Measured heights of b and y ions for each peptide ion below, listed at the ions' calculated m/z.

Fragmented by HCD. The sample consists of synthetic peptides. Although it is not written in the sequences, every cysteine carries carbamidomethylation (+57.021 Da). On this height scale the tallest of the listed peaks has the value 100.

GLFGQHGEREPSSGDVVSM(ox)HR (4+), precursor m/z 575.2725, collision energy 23
323.160 11 y5 2+
372.695 22 y6 2+
546.245 56 y4
645.314 22 y5
660.970 56 y18 3+
709.992 100 y19 3+
777.850 78 b15 2+
827.384 67 b16 2+

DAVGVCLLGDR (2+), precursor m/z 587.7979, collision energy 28
175.119 5 y1
187.071 30 b2
286.140 13 b3
290.146 2 y2
343.161 21 b4
347.167 17 y3
367.187 4 y6 2+
416.721 4 y7 2+
442.230 6 b5
445.232 2 y8 2+
460.251 13 y4
494.766 19 y9 2+
573.336 12 y5
602.260 1 b6
715.344 2 b7
733.366 63 y6
832.435 15 y7
889.456 100 y8
988.524 9 y9

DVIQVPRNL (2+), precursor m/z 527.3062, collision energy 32
215.103 45 b2
250.153 2 y4 2+
328.187 13 b3
402.246 3 y3
420.259 2 y7 2+
456.245 8 b4
499.299 100 y4
555.314 2 b5
598.367 67 y5
726.426 92 y6
839.510 37 y7

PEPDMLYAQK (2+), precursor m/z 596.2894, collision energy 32
147.113 7 y1
227.103 56 b2
275.171 7 y2
346.208 19 y3
439.182 2 b4
483.242 30 y8 2+
509.272 25 y4
570.223 2 b5
622.356 12 y5
683.307 3 b6
753.396 21 y6
846.370 1 b7
868.423 18 y7
965.476 100 y8
1094.519 5 y9